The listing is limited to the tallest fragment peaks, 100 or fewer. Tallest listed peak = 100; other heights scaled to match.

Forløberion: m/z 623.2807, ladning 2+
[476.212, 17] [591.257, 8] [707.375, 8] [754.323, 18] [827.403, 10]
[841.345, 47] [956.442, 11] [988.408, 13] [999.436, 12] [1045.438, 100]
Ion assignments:
591.26: y4
754.32: y5 +Y
841.35: y6 +S
988.41: y7 +F
1045.44: y8 +G
Leading candidate: SLGFSYDWDR [confident]
Formula: C57H76N14O18
Calculated mass: 1244.5462 Da
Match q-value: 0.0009
Precursor neutral mass: 1244.547 Da
Residues the ladder does not order: S1-L2, D7-R10

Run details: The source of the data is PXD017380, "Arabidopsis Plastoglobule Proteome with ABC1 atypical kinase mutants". Sample from Arabidopsis thaliana. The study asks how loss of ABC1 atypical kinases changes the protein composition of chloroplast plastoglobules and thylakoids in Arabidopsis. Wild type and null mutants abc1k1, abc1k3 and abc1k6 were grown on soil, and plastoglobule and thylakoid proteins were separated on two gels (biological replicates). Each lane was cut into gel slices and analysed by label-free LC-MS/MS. Sample conditions: strain: Col-0; time: 2.5 weeks growth; medium: soil, 16 hour photoperiod. Digestion: trypsin. MS instrument: Q Exactive.